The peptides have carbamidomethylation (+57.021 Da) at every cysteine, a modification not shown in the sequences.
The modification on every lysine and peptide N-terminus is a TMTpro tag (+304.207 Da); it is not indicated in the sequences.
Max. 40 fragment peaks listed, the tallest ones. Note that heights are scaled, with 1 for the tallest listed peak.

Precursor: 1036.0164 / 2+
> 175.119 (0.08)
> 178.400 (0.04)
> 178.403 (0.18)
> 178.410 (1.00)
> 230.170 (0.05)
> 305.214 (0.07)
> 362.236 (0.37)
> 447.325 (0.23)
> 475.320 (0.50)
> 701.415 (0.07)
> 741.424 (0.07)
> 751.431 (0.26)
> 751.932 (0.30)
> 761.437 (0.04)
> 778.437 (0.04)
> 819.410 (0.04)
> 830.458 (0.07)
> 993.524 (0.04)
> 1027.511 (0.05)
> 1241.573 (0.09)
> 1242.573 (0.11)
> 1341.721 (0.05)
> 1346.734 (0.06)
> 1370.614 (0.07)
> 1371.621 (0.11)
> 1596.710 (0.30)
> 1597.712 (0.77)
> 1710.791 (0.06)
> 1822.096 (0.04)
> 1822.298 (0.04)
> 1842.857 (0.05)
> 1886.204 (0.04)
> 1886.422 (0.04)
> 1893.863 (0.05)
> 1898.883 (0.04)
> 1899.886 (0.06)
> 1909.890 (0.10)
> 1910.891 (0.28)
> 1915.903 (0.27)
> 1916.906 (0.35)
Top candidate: GIPEEYCVSGVNTWR (prob. 0.99)
PTMs: only the fixed ones; Molecular formula: C85[13C]7H140N22[15N]2O28S; Calculated monoisotopic mass: 2070.0165 Da; Mass error: +0.8 ppm; Cleavages seen: 7 of 14; From protein: Myoferlin (MYOF, Q9NZM1); Position in protein: 1654-1668; Taxon: Homo sapiens; Measured neutral mass: 2070.018 Da; Order not shown by the fragments: P3-E4, C7-V8, S9-W14
Peak labels: b2 475.320, b1 362.236, y13 1596.710, a2 447.325, y10 13C 1242.573, y10 1241.573, y1 175.119, whole tag 305.214, b5 830.458, b4 701.415, y11 1370.614, parent-NH3^2 1027.511, b6 993.524, y7 819.410

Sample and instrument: The biological material was derived from Homo sapiens. The sample: strain: HCT116; material: cell lysate; extract: soluble fraction after 48-58 °C heat gradient; multiplexed treatments: water control, O-acetyl-ADP-ribose, ADP-ribose, nicotinamide, NAD, AMP (1 mM each). The protease here was trypsin. Instrument: Orbitrap Fusion Lumos; fragmentation: HCD.